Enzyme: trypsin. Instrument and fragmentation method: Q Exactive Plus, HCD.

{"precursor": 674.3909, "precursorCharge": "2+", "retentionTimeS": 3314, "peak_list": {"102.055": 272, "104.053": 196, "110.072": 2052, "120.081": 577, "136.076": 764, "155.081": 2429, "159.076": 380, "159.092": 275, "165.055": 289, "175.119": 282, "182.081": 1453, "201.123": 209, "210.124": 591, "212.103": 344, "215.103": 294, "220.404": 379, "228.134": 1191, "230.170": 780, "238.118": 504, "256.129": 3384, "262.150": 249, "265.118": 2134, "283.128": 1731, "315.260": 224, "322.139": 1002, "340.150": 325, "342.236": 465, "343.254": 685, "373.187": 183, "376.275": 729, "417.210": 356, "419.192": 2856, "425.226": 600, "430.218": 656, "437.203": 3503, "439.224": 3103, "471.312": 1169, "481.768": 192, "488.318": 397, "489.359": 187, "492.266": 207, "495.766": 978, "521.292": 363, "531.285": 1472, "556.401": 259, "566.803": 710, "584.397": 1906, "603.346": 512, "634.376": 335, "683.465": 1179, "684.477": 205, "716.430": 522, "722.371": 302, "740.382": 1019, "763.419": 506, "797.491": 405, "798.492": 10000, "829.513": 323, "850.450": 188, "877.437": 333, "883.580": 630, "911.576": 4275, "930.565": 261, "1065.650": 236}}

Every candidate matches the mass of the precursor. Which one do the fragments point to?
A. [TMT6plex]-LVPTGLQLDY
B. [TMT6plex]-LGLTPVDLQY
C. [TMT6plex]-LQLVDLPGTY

C, peptide [TMT6plex]-LQLVDLPGTY.

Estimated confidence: 99%
Fragment ions: b5 = 798.492; b6 = 911.576; y4 = 437.203; int(PGT) = 256.129; y4-H2O = 419.192; int(PG) = 155.081; y2-H2O = 265.118; b3 = 584.397; y2 = 283.128; y1 = 182.081; b4 = 683.465; b2 = 471.312; y3-H2O = 322.139; cleaved tag = 230.170; imm Y = 136.076; b1 = 343.254; a6 = 883.580; int(PGT-H2O) = 238.118; int(GT) = 159.076; y3 = 340.150; int(VD) = 215.103; a3 = 556.401; b8 = 1065.650; a1 = 315.260